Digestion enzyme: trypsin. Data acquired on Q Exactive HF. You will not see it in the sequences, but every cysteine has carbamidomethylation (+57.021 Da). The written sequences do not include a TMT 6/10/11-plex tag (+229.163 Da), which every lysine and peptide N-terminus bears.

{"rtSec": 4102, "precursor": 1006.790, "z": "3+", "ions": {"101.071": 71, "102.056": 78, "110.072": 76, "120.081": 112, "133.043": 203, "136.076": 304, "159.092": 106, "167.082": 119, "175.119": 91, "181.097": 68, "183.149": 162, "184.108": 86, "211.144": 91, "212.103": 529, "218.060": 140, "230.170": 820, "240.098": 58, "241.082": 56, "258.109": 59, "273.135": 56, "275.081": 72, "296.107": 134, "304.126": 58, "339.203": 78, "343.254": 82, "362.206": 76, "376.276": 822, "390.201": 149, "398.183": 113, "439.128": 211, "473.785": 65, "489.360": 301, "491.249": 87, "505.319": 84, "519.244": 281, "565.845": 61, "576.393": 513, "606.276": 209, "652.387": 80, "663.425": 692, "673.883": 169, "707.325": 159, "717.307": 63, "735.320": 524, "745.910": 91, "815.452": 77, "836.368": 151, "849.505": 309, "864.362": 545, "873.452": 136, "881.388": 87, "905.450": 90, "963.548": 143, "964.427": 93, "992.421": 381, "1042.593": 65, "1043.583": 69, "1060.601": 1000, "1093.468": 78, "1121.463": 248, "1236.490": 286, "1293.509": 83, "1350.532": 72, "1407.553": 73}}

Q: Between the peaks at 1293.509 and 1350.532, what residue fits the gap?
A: A gap of 57.023 fits glycine (G), residue mass 57.021.

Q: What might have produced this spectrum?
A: CESEEQEDGGGCYDIPNWSSLK, 99%

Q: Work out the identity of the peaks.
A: y7 1060.601; y1 376.276; intact tag 230.170; y4 663.425; b5 864.362; internal PN 212.103; b4 735.320; y3 576.393; b6 992.421; y5 849.505; imm. Y 136.076; y2 489.360; b8 1236.490; b2 519.244; b7 1121.463; internal CYD 439.128; b3 606.276; imm. C(cam) 133.043; internal IP-CO 183.149; a4 707.325; a5 836.368; b1 390.201; y6 963.548; internal GC 218.060; internal PNW 398.183; imm. W 159.092; a6 964.427; internal IP 211.144; a2 491.249; internal PN-CO 184.108; b9 1293.509; a7 1093.468; imm. E 102.056; a1 362.206; b11 1407.553; internal GGC 275.081; b10 1350.532; imm. Q 101.071; y7-NH3 1043.583; y7-H2O 1042.593; b4-H2O 717.307; internal EQ 258.109; internal EQ-H2O 240.098

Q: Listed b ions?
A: b1, b2, b3, b4, b5, b6, b7, b8, b9, b10 and b11.

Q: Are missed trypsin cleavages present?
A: No site was missed.

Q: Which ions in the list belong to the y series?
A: y1, y2, y3, y4, y5, y6 and y7.

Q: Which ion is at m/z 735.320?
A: The m/z 735.320 peak is b4, meaning the first 4 residues (CESE), charge 1+.